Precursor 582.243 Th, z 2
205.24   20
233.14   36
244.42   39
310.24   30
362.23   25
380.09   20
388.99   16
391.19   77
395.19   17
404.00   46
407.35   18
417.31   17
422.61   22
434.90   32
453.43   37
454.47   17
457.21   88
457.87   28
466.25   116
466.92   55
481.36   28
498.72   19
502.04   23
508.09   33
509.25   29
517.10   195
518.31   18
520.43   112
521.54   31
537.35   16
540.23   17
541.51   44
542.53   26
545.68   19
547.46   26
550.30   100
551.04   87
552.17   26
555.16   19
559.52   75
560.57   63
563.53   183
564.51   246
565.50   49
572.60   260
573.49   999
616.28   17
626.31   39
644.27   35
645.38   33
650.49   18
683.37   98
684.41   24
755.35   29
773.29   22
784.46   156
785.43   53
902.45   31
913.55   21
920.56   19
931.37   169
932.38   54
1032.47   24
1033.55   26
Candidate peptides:
- MTM[Oxidation]TYEM[Oxidation]PK, 0.99
Chemical formula: C48H78N10O17S3 | Share of listed intensity explained: 57% | Order taken from the database: P8-K9
Peak annotations: 233.14 b2 | 244.42 y2 | 362.23 b3-H2O | 391.19 y3 | 457.21 y7-H2O 2+ | 466.25 y7 2+ | 481.36 b4 | 517.10 y8 2+ | 520.43 y4 | 521.54 y4 iso1 | 573.49 prec-H2O 2+ | 626.31 b5-H2O | 644.27 b5 | 683.37 y5 | 684.41 y5 iso1 | 755.35 b6-H2O | 773.29 b6 | 784.46 y6 | 785.43 y6 iso1 | 902.45 b7-H2O | 913.55 y7-H2O | 931.37 y7 | 932.38 y7 iso1 | 1032.47 y8

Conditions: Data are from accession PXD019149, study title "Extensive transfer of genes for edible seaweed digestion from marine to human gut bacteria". The sample under study is from Bacteroides thetaiotaomicron. Bacteroides thetaiotaomicron strain 3731 was grown on seaweed-derived carrageenan or galactose as the sole carbon source, in triplicate. Soluble, secreted and membrane proteomes were enriched and analysed by LC-MS/MS to find proteins used in seaweed polysaccharide degradation. The sample: strain: 3731. Proteins were cut into peptides with trypsin. The measurements used LTQ Orbitrap Classic as the mass spectrometer and CID for fragmentation. Expect fragment mass errors of up to 0.5 m/z.